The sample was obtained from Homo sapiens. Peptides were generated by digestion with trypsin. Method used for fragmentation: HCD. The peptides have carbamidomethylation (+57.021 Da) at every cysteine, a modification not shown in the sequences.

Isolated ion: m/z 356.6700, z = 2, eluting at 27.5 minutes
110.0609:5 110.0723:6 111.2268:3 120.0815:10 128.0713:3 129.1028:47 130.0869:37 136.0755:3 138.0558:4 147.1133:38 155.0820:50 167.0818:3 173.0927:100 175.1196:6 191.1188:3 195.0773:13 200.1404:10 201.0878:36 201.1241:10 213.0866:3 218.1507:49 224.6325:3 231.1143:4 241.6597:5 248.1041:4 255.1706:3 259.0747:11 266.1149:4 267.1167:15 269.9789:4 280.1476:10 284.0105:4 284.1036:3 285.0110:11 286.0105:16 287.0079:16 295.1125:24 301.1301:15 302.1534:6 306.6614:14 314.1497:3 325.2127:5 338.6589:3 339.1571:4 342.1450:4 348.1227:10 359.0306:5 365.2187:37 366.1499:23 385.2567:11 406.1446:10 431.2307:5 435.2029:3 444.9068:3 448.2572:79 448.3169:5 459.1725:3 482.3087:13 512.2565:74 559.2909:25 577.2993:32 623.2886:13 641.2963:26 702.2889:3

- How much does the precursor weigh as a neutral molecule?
  711.325 Da, from (m/z − 1.00728) × 2.

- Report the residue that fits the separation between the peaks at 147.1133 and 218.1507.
  The observed gap, 71.0374, agrees with the residue mass of alanine (A), 71.0371.

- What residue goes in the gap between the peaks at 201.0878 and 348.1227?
  Between the peaks lies a gap of 147.0349, matching methionine (M) with oxidation, for which the residue mass is 147.0354.

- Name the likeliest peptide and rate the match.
    AEM(ox)FAK	0.99

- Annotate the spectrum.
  {"120.0815": "imm F", "129.1028": "y_1-H2O", "130.0869": "y_1-NH3", "147.1133": "y_1", "173.0927": "a_2", "200.1404": "y_2-H2O", "201.0878": "b_2", "201.1241": "y_2-NH3", "218.1507": "y_2", "267.1167": "internal M(ox)F-CO", "295.1125": "internal M(ox)F", "348.1227": "b_3", "365.2187": "y_3", "366.1499": "internal M(ox)FA", "448.2572": "y_4-CH4SO", "512.2565": "y_4", "577.2993": "y_5-CH4SO", "623.2886": "y_5-H2O", "641.2963": "y_5"}